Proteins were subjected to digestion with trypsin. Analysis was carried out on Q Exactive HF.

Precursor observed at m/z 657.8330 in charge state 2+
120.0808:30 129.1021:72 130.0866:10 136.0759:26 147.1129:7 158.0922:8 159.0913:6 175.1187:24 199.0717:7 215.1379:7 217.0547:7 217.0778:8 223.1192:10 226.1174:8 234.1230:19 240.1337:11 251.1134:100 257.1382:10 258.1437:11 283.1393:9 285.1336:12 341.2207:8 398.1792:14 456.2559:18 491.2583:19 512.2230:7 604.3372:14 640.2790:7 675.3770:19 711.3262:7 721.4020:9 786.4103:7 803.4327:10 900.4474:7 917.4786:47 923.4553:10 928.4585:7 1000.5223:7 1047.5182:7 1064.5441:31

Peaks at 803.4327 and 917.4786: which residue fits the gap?
That is a gap of 114.0459, so it matches asparagine (N) (residue mass 114.0429).

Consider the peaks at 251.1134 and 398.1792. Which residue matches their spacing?
With a residue mass of 147.0684, phenylalanine (F) matches the gap of 147.0658.

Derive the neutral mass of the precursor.
1313.651 Da, calculated as (m/z − 1.00728) × 2.

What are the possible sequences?
* [Acetyl]-AHFNQAIGASTR: 0.99

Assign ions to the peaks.
175.1187 y1, 491.2583 y5, 604.3372 y6, 675.3770 y7, 803.4327 y8, 917.4786 y9, 1064.5441 y10, 251.1134 b2, 398.1792 b3, 512.2230 b4, 640.2790 b5, 711.3262 b6, 158.0922 y1-17, 786.4103 y8-17, 900.4474 y9-17, 1047.5182 y10-17, 223.1192 a2, 257.1382 internal HF-28, 285.1336 internal HF, 120.0808 immonium F

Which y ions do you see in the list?
y1, y5, y6, y7, y8, y9 and y10.

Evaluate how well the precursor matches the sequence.
m/z (calc) = 657.8311; error = +2.9 ppm.

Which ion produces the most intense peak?
The m/z 251.1134 peak is b2, meaning the first 2 residues (AH), charge 1+.

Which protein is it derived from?
Uncharacterized trans-sulfuration enzyme YHR112C (ALT_2847, A0AAN5YS32, Aspergillus lentulus), residues 2 to 13.